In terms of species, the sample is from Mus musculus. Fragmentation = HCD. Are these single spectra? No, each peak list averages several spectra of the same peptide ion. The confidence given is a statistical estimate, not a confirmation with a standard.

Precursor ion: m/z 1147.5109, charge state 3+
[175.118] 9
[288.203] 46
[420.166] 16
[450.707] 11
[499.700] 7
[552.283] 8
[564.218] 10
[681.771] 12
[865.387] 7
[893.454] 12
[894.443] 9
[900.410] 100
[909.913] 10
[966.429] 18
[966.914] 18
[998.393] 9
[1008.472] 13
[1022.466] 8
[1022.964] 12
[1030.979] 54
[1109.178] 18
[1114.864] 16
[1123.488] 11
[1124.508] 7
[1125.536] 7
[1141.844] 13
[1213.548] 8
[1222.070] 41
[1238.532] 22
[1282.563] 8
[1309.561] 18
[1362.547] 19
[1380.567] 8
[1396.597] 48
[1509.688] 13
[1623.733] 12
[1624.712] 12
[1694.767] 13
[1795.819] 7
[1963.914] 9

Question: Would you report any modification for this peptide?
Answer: Yes. To report: an iTRAQ 4-plex tag on the N-terminus, carbamidomethylation on C1 and phosphorylation on T7.

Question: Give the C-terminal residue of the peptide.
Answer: Residue: arginine (R).

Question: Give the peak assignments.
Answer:
m/z 175.118: y1
m/z 288.203: y2
m/z 893.454: y7
m/z 1008.472: y8
m/z 1123.488: y9
m/z 1238.532: y10
m/z 1309.561: y11
m/z 1396.597: y12
m/z 1509.688: y13
m/z 1623.733: y14
m/z 1694.767: y15
m/z 1795.819: y16
m/z 1963.914: y18
m/z 1030.979: y19^2
m/z 1222.070: y23^2
m/z 420.166: b2
m/z 564.218: b4
m/z 998.393: b7
m/z 499.700: b7^2
m/z 1380.567: b11
m/z 966.429: b17^2
m/z 1022.964: b18^2
m/z 1022.466: y19-NH3^2
m/z 1213.548: y23-NH3^2
m/z 900.410: b7-H3PO4
m/z 450.707: b7-H3PO4^2
m/z 1362.547: b11-H2O
m/z 681.771: b11-H2O^2
m/z 865.387: b15-NH3^2
m/z 1624.712: b29-H2O^2
m/z 1114.864: prec-H3PO4^3
m/z 1141.844: prec-NH3^3
m/z 552.283: PPATAN internal
m/z 894.443: y7 iso1
m/z 966.914: b17^2 iso1
m/z 1124.508: y9 iso1

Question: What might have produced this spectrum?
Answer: [iTRAQ4plex]-C[Carbamidomethyl]DGSPRT[Phospho]PPSTPPATANLSADDDFQNTDLR
Assignment confidence: 85%
Not ruled out: [iTRAQ4plex]-C[Carbamidomethyl]DGS[Phospho]PRTPPSTPPATANLSADDDFQNTDLR (10%)